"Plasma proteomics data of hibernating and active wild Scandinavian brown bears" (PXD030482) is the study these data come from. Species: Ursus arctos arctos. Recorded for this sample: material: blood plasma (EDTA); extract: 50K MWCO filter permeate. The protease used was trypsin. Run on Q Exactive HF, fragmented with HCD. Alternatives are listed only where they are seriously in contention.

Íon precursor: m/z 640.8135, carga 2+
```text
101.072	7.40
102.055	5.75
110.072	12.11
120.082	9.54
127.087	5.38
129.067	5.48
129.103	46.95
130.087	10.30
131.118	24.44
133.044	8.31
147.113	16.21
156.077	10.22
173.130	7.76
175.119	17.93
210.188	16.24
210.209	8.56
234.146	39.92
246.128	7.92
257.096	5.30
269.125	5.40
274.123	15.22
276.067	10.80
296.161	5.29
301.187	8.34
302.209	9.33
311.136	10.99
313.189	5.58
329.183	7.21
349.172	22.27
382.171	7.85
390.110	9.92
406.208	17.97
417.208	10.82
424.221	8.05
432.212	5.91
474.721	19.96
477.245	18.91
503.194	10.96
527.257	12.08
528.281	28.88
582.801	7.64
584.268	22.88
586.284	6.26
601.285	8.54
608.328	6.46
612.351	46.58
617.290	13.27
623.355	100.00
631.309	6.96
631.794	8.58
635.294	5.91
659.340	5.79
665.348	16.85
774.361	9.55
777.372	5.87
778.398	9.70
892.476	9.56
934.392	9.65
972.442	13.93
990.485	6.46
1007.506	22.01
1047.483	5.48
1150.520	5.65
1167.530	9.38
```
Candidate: IC[Carbamidomethyl]DNLSTKN[Deamidated]SK
Chance of being right: 0.65
Other contenders: LC[Carbamidomethyl]DNLSTKN[Deamidated]SK, 0.35
The I/L forms fit the peaks equally well.
Matched peaks (first sequence): 147.113 is y1, 234.146 is y2, 349.172 is y3, 665.348 is y6, 892.476 is y8, 1007.506 is y9, 1167.530 is y10, 584.268 is y10++, 274.123 is b2, 503.194 is b4, 1047.483 is b9, 129.103 is y1-H2O, 130.087 is y1-NH3, 990.485 is y9-NH3, 246.128 is a2, 390.110 is internal-C[Carbamidomethyl]DN, 432.212 is internal-STKN[Deamidated], 133.044 is C(cam) immonium